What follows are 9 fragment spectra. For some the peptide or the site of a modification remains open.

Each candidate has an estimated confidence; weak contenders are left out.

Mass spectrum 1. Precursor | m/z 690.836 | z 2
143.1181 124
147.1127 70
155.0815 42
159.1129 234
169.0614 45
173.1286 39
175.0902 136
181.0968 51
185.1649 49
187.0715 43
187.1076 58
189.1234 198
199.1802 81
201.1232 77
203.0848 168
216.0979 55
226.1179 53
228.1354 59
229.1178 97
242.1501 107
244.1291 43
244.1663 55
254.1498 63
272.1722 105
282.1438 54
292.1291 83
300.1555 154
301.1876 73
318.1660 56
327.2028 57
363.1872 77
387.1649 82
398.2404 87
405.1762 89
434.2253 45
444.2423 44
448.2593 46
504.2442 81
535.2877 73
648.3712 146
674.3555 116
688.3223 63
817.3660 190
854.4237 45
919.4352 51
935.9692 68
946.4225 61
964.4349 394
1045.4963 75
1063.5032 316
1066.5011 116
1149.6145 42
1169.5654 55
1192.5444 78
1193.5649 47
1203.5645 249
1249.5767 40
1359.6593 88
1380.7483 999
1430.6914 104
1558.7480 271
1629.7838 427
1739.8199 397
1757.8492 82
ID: KQTGSADEFVEGL (confidence 99%)
Calculated mass: 1379.6569 Da
Cleavages seen: 6 of 12
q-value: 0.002
Source protein: EF-hand domain-containing protein (NEMVEDRAFT_v1g177611, A7RGK2)
Neutral mass: 1379.657 Da
Order not fixed by the main ion series: K1-D7
Annotated peaks:
189.1234,y2
318.1660,y3
688.3223,b7
817.3660,b8
964.4349,b9
1063.5032,b10
1192.5444,b11
1249.5767,b12
300.1555,y3-H2O
946.4225,b9-H2O
1045.4963,b10-H2O
216.0979,internal GSA

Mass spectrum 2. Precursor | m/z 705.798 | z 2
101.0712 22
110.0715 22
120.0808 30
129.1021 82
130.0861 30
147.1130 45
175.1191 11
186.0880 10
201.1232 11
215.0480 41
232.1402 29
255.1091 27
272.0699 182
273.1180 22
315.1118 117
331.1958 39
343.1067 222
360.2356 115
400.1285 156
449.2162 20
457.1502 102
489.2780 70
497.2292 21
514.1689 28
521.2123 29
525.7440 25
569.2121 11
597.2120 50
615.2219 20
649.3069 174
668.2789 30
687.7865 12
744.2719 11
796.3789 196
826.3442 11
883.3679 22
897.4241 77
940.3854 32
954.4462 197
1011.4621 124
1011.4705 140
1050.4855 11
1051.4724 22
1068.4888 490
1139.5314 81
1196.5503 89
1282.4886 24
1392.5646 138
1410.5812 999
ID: C[Pyro-carbamidomethyl]AGAGGGTFC[Carbamidomethyl]EGRK (confidence 75%); other (confidence 25%)
Neutral mass: 1409.581 Da
Annotated peaks:
147.1130,y1
360.2356,y3
489.2780,y4
649.3069,y5
796.3789,y6
897.4241,y7
449.2162,y7++
954.4462,y8
1011.4705,y9
1068.4888,y10
1139.5314,y11
1196.5503,y12
215.0480,b2
272.0699,b3
343.1067,b4
400.1285,b5
457.1502,b6
514.1689,b7
615.2219,b8
129.1021,y1-H2O
130.0861,y1-NH3
497.2292,y9-H2O++
1050.4855,y10-H2O
1051.4724,y10-NH3
525.7440,y10-H2O++
597.2120,b8-H2O
744.2719,b9-H2O
315.1118,a4
1410.5812,parent
186.0880,internal GAG
273.1180,internal GGGT
120.0808,imm. F

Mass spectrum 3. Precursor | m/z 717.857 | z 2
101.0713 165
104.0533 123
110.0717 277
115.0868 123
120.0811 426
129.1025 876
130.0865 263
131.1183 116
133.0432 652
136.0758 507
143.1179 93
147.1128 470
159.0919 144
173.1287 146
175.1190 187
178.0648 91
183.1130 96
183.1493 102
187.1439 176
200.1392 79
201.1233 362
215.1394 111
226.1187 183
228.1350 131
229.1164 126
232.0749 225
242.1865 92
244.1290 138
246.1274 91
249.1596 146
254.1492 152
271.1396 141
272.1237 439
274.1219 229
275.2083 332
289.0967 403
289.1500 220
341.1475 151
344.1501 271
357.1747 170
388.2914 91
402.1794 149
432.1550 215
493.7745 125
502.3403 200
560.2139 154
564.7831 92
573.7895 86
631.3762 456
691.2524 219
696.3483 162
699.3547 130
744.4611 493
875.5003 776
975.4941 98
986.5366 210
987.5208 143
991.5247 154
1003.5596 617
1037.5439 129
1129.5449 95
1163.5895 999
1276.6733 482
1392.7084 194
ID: [Carbamyl]-DLC[Carbamidomethyl]QMIENIKK (confidence 90%)
Calculated mass: 1433.7007 Da
Cleavages seen: 9 of 10
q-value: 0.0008
Source protein: Caprin-1 dimerization domain-containing protein (NEMVEDRAFT_v1g245801, A7SK30)
Neutral mass: 1433.699 Da
Order not fixed by the main ion series: E7-N8
Annotated peaks:
147.1128,y1
275.2083,y2
388.2914,y3
631.3762,y5
744.4611,y6
875.5003,y7
1003.5596,y8
1163.5895,y9
1276.6733,y10
272.1237,b2
432.1550,b3
560.2139,b4
691.2524,b5
129.1025,y1-H2O
130.0865,y1-NH3
986.5366,y8-NH3
493.7745,y8-NH3++
573.7895,y9-NH3++
244.1290,a2
200.1392,internal NI-CO
228.1350,internal NI
242.1865,internal IK
246.1274,internal LC[Carbamidomethyl]-CO
274.1219,internal LC[Carbamidomethyl]
289.0967,internal C[Carbamidomethyl]Q
357.1747,internal IEN
402.1794,internal LC[Carbamidomethyl]Q
101.0713,imm. Q
104.0533,imm. M
133.0432,imm. C(cam)

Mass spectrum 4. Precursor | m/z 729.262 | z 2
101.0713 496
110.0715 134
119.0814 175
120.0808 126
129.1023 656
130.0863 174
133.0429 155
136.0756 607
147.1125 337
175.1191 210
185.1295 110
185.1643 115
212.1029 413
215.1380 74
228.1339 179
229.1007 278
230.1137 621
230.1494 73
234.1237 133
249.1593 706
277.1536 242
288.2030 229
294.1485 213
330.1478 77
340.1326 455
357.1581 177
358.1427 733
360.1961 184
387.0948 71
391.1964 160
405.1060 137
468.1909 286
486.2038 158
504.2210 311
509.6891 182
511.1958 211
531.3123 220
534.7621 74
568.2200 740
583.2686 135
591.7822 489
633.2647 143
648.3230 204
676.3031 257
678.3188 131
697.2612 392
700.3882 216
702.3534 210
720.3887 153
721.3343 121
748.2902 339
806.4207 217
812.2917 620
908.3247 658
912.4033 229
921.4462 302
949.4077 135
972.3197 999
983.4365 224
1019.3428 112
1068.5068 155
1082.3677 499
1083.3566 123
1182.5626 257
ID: C[Pyro-carbamidomethyl]LTQC[Carbamidomethyl]DEGGC[Carbamidomethyl]M[Oxidation]K (confidence 70%); other (confidence 30%)
Neutral mass: 1456.509 Da
Annotated peaks:
147.1125,y1
294.1485,y2
511.1958,y4
568.2200,y5
697.2612,y6
812.2917,y7
972.3197,y8
358.1427,b3
486.2038,b4
129.1023,y1-H2O
130.0863,y1-NH3
230.1494,y2-CH4SO
504.2210,y5-CH4SO
633.2647,y6-CH4SO
748.2902,y7-CH4SO
908.3247,y8-CH4SO
1082.3677,y9-H2O
1083.3566,y9-NH3
340.1326,b3-H2O
468.1909,b4-H2O
229.1007,a2
330.1478,a3
387.0948,internal C[Carbamidomethyl]DE-H2O
405.1060,internal C[Carbamidomethyl]DE
101.0713,imm. Q
133.0429,imm. C(cam)

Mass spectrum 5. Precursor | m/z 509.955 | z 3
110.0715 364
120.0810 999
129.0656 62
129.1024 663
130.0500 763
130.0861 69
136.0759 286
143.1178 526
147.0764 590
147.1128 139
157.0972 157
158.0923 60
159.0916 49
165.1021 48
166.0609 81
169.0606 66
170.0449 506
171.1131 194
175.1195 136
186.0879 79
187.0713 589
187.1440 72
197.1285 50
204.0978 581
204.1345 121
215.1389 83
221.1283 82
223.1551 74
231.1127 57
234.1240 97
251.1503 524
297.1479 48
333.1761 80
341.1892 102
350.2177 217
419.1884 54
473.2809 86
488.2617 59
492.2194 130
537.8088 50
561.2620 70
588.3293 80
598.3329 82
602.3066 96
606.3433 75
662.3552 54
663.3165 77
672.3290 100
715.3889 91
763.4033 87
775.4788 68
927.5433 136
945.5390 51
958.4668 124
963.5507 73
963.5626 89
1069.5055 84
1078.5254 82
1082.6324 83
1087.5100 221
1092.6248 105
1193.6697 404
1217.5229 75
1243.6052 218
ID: LHVKPSISTFTLGQ (confidence 99%)
Calculated mass: 1526.8457 Da
Cleavages seen: 7 of 13
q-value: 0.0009
Source protein: Vitellogenin (NEMVEDRAFT_v1g205229, A7S177)
Neutral mass: 1526.843 Da
Order not fixed by the main ion series: L1-H2, K4-I7, S8-T9, F10-T11
Annotated peaks:
147.0764,y1
204.0978,y2
251.1503,b2
350.2177,b3
775.4788,b7
963.5626,b9
606.3433,b11++
129.0656,y1-H2O
130.0500,y1-NH3
186.0879,y2-H2O
187.0713,y2-NH3
473.2809,b9-H2O++
1092.6248,b10-H2O
1193.6697,b11-H2O
223.1551,a2
143.1178,internal LG-CO
171.1131,internal LG
187.1440,internal TL-CO
197.1285,internal TL-H2O
215.1389,internal TL
110.0715,imm. H
120.0810,imm. F

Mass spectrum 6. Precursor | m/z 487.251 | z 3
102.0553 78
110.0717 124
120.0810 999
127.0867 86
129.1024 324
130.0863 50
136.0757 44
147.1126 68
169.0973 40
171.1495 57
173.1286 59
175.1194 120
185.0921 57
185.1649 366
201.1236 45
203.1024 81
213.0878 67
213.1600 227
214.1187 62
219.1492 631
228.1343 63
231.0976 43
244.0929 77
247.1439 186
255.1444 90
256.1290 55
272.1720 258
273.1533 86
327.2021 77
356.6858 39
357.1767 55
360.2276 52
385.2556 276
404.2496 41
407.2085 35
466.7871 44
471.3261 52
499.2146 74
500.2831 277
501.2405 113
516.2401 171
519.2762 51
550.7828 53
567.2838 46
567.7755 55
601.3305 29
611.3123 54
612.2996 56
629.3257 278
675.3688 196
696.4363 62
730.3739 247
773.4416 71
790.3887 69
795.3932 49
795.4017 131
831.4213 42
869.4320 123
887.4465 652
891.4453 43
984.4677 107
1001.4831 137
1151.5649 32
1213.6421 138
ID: [Carbamyl]-TKQDLTTEDIPR (confidence 70%); TK[Carbamyl]QDLTTEDIPR (confidence 20%)
The peaks do not settle the modification site.
Source protein: Vitellogenin (NEMVEDRAFT_v1g205229, A7S177)
Neutral mass: 1458.731 Da
Annotated peaks (first sequence):
175.1194,y1
272.1720,y2
385.2556,y3
500.2831,y4
273.1533,b2
516.2401,b4
629.3257,b5
730.3739,b6
831.4213,b7
255.1444,b2-H2O
256.1290,b2-NH3
499.2146,b4-NH3
611.3123,b5-H2O
612.2996,b5-NH3
356.6858,b6-H2O++
357.1767,b6-NH3++
407.2085,b7-H2O++
601.3305,a5
102.0553,imm. E

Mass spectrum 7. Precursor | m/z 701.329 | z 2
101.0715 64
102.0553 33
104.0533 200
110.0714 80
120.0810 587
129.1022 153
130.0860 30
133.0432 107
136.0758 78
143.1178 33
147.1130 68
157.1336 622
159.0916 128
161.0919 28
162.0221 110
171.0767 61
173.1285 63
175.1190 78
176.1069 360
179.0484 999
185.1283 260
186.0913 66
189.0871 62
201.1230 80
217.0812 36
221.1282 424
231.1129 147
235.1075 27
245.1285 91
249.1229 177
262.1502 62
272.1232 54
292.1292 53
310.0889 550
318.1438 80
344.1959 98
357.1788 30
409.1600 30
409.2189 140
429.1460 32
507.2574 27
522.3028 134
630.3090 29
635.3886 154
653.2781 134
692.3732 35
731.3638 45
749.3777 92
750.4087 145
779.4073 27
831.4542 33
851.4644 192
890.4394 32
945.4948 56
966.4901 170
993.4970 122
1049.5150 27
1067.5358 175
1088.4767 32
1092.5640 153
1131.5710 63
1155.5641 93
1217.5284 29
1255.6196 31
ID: AIESGKYPFVMC[Carbamidomethyl] (confidence 99%)
Calculated mass: 1400.6468 Da
Cleavages seen: 6 of 11
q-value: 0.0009
Source protein: 2,3-bisphosphoglycerate-independent phosphoglycerate mutase (NEMVEDRAFT_v1g183697, A7RZB7)
Neutral mass: 1400.643 Da
Order not fixed by the main ion series: A1-I2, S4-Y7, P8-F9
Annotated peaks:
179.0484,y1
310.0889,y2
409.1600,y3
653.2781,y5
1088.4767,y9
1217.5284,y10
185.1283,b2
749.3777,b7
993.4970,b9
1092.5640,b10
731.3638,b7-H2O
157.1336,a2
189.0871,internal ES-CO
217.0812,internal ES
245.1285,internal PF
344.1959,internal PFV
507.2574,internal YPFV
102.0553,imm. E
104.0533,imm. M
120.0810,imm. F
133.0432,imm. C(cam)
136.0758,imm. Y

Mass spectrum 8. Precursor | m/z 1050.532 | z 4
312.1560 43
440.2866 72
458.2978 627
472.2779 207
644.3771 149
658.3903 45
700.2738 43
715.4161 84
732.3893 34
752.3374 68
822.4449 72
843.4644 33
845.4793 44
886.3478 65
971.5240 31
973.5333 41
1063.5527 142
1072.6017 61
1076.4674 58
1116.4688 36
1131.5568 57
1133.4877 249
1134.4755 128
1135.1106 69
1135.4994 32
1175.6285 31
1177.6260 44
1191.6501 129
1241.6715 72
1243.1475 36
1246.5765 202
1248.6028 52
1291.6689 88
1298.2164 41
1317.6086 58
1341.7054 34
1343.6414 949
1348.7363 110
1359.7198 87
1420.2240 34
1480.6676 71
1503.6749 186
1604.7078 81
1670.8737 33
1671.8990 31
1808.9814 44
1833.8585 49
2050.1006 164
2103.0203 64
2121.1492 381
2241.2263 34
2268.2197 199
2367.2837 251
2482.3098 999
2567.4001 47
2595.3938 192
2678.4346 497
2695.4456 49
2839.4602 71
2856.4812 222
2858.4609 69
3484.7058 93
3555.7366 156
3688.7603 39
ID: no peptide assigned
Neutral mass: 4198.099 Da

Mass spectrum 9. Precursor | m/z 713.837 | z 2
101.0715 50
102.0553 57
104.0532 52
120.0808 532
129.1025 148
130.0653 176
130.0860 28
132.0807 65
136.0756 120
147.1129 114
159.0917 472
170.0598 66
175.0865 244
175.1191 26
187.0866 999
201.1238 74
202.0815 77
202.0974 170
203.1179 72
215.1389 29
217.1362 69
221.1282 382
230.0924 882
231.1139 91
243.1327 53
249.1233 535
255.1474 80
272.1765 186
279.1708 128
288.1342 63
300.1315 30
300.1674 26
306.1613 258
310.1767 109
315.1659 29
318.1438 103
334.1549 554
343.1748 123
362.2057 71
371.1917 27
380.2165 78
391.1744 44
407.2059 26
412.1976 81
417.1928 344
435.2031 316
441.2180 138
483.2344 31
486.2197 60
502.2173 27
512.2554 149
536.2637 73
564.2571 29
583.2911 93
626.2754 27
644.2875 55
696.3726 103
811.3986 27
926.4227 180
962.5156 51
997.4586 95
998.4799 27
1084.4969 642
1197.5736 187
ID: [Carbamyl]-WISADDLAAMYK (confidence 90%)
Calculated mass: 1425.6599 Da
Cleavages seen: 11 of 11
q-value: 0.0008
Source protein: Enolase (NEMVEDRAFT_v1g229475, A7S5Z0)
Neutral mass: 1425.659 Da
Order not fixed by the main ion series: none
Annotated peaks:
147.1129,y1
310.1767,y2
441.2180,y3
512.2554,y4
583.2911,y5
696.3726,y6
811.3986,y7
926.4227,y8
997.4586,y9
1084.4969,y10
1197.5736,y11
230.0924,b1
343.1748,b2
129.1025,y1-H2O
130.0860,y1-NH3
412.1976,b3-H2O
483.2344,b4-H2O
202.0974,a1
371.1917,internal DLAA
104.0532,imm. M
136.0756,imm. Y
159.0917,imm. W

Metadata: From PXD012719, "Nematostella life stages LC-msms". Source organism: Nematostella vectensis. The digesting enzyme was trypsin. What were the spectra measured on? Q Exactive. Peaks come from MaxQuant's processed lists, in which most multiply charged fragments are given as 1+.